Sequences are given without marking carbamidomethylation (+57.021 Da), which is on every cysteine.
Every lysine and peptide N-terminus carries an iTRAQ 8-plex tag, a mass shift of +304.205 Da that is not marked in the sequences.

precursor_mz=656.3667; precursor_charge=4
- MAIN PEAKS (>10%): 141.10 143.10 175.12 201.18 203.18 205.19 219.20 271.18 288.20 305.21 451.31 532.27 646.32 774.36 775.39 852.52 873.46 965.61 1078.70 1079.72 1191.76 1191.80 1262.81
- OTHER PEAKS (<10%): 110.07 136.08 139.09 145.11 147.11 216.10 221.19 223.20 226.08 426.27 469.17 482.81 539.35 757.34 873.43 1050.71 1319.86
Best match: KDIILAGTSQNVQNEDLR
Match probability: 99%
Modified residues: only the fixed ones
Molecular formula: C98[13C]14H192N32[15N]2O37
Monoisotopic mass: 2621.4598 Da
Error: -8.4 ppm
Share of listed intensity explained: 52%
Measured neutral mass: 2621.438 Da
Stretches of unproven order: K1-I3, T8-N11, E15-D16
Matched peaks: 175.12 (y(1)); 216.10 (int. SQ); 271.18 (y(2)-17); 288.20 (y(2)); 305.21 (whole tag); 532.27 (y(4)); 646.32 (y(5)); 757.34 (y(6)-17); 774.36 (y(6)); 873.43 (y(7)); 965.61 (b(3)); 1050.71 (a(4)); 1078.70 (b(4)); 1191.80 (b(5)); 1262.81 (b(6)); 1319.86 (b(7))

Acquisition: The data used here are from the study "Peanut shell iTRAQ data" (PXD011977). Taxonomy: Arachis hypogaea. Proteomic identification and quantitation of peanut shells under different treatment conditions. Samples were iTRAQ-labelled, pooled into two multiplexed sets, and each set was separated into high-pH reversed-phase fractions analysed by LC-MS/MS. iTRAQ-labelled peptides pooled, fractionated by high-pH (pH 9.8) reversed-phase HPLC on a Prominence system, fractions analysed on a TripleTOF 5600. Sample conditions: run type: fraction series; material: shell; extract: high-pH reversed-phase peptide fraction; itraq channels: mixed treatment conditions. The digest was prepared with trypsin. Recorded on TripleTOF 5600.